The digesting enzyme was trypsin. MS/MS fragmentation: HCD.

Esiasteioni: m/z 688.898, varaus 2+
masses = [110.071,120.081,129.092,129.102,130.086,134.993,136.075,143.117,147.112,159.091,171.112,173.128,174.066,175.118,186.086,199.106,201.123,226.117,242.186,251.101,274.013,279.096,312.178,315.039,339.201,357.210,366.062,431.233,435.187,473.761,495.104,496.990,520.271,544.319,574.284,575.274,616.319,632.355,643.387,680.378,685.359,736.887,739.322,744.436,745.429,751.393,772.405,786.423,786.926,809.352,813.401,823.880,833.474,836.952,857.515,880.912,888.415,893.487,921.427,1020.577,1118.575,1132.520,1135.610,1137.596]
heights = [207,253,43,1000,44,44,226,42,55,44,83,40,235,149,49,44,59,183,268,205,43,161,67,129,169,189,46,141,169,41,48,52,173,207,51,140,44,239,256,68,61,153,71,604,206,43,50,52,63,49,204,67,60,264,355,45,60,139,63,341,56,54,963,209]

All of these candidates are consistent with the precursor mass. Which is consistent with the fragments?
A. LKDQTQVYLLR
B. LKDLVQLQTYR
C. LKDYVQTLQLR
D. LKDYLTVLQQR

(D)

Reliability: 99%
Fragment matches:
imm(Y)	136.075
int. TV-CO	173.128
y1+	175.118
int. TV	201.123
b2+	242.186
int. DY-CO	251.101
int. DY	279.096
b3-H2O+	339.201
b3+	357.210
y3+	431.233
b4+	520.271
y4+	544.319
y10++	632.355
y5+	643.387
precursor-NH3++	680.378
y6+	744.436
b7+	833.474
y7+	857.515
y8+	1020.577
y9-NH3+	1118.575
y9+	1135.610